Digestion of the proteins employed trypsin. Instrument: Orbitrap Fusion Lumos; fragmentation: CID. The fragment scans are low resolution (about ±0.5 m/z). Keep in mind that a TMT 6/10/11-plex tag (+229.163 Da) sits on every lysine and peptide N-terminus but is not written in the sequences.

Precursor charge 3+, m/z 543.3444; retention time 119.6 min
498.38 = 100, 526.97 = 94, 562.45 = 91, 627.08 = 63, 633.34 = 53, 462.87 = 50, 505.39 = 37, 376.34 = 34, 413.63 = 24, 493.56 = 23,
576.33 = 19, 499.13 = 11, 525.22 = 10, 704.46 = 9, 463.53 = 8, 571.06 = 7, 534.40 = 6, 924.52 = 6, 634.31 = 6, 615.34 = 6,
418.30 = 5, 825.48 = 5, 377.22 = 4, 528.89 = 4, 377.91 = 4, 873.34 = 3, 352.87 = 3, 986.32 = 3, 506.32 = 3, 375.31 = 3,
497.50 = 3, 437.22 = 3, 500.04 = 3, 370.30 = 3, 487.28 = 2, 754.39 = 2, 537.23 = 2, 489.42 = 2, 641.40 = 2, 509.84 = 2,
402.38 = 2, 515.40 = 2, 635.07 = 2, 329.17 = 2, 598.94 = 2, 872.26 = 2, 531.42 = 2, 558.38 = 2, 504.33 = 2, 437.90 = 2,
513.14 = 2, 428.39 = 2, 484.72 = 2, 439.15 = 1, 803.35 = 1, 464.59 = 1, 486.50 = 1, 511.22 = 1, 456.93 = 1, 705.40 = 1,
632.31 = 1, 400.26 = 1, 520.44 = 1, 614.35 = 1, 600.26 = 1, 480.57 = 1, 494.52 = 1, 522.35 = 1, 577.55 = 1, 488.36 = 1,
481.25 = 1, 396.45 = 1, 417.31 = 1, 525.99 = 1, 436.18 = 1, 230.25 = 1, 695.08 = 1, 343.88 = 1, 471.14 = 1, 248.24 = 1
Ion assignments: 352.87 is y_5^2, 376.34 is y_1, 377.22 is y_1 13C, 402.38 is y_6^2, 413.63 is b_6^2, 462.87 is b_7^2, 487.28 is y_2-H2O, 489.42 is b_8-H2O^2, 498.38 is b_8^2, 505.39 is y_2, 506.32 is y_2 13C, 526.97 is b_9^2, 562.45 is b_10^2, 576.33 is y_3, 615.34 is y_4-H2O, 627.08 is b_11^2, 633.34 is y_4, 634.31 is y_4 13C, 641.40 is b_4, 704.46 is y_5, 705.40 is y_5 13C, 754.39 is b_5, 825.48 is b_6, 924.52 is b_7
Possible identities: {"QVAILAVAGAEK": "99%"}
Mass error: +2.4 ppm
Intensity explained: 80%
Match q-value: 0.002
Measured neutral mass: 1627.011 Da
Order not fixed by the main ion series: Q1-I4